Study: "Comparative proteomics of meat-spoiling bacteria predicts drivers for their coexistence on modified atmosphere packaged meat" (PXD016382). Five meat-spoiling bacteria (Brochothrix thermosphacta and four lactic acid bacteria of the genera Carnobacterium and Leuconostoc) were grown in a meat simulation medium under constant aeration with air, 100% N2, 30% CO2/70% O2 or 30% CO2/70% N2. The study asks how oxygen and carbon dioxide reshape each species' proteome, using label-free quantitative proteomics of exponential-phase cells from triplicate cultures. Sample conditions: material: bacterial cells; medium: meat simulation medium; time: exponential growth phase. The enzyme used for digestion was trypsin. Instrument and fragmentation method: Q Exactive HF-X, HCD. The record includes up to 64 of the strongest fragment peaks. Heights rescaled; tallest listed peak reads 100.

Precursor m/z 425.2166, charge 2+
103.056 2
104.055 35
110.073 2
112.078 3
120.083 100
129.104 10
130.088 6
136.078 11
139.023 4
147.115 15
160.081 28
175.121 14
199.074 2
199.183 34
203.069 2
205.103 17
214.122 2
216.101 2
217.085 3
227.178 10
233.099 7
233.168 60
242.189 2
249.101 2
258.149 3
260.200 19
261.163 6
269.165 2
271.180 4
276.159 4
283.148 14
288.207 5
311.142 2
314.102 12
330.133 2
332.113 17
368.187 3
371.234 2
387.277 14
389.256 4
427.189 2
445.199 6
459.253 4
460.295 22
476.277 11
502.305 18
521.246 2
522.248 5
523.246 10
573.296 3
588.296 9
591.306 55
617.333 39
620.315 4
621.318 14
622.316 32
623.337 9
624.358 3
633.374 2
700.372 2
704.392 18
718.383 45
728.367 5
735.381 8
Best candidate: MTDDVIR (99%)
Monoisotopic mass: 848.4062 Da | Precursor mass error: +14.6 ppm | Matched intensity: 28% | Peptide ends: one end was not made by the enzyme | Order taken from the database: none
Matched peaks:
  175.121 y(1)
  288.207 y(2)
  387.277 y(3)
  502.305 y(4)
  617.333 y(5)
  718.383 y(6)
  233.099 b(2)
  271.180 y(2)-NH3
  700.372 y(6)-H2O
  205.103 a(2)
  314.102 int. TDD-H2O
  330.133 int. DDV
  332.113 int. TDD
  104.055 imm M